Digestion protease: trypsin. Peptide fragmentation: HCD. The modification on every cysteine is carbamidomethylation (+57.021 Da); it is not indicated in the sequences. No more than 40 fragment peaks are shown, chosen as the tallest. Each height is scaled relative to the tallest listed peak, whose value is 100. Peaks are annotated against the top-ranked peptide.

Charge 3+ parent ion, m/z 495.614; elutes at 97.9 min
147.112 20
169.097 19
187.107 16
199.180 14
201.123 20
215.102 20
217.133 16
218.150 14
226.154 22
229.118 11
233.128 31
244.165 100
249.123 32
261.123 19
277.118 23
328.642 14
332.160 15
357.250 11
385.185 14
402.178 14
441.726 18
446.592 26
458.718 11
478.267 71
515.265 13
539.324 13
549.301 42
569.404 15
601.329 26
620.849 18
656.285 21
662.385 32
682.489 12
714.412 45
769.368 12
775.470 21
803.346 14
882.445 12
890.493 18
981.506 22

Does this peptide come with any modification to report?
No modifications to list.

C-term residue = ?
K, that is, lysine.

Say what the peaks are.
y1 +K at 147.112, y2 +P at 244.165, y3 +L at 357.250, y5 +LV at 569.404, y6 +L at 682.489, y10²⁺ at 539.324, y11²⁺ +Y at 620.849, y12³⁺ +P at 446.592, b7 at 803.346, b7²⁺ at 402.178, b8²⁺ +L at 458.718, b9²⁺ +L at 515.265, y2-H2O at 226.154, a2 at 217.133

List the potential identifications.
FPYNSGHLLVLPK, probability 99%